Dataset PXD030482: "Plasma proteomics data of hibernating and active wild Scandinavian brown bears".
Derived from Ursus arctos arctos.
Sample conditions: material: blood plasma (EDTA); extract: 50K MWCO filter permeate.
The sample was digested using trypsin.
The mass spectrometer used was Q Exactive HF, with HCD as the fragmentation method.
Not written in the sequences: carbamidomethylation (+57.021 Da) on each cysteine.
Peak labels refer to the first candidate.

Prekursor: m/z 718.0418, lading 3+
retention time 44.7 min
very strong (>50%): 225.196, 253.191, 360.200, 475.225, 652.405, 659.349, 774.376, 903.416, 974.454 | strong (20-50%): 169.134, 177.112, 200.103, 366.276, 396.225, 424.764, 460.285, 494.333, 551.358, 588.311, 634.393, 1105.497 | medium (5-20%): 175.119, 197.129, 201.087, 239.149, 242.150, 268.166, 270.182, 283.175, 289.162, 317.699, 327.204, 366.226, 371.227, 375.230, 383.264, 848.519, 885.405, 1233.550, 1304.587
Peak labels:
mz,ion
175.119,y1+
289.162,y2+
360.200,y3+
475.225,y4+
588.311,y5+
659.349,y6+
774.376,y7+
903.416,y8+
974.454,y9+
1105.497,y10+
1233.550,y11+
1304.587,y12+
253.191,b2+
366.276,b3+
494.333,b4+
551.358,b5+
652.405,b6+
848.519,b8+
885.405,y8-H2O+
634.393,b6-H2O+
225.196,a2+
169.134,PV-CO internal
197.129,PV internal
200.103,AQ internal
201.087,AE internal
242.150,LQ internal
268.166,PVA internal
396.225,PVAQ internal
Possible identities:
* (+26)-ILLQGTPVAQMAEDAIDANR: very likely
PTMs: an acetaldehyde adduct on the N-terminus | Mass error: +1.9 ppm | Bond coverage: 17 of 19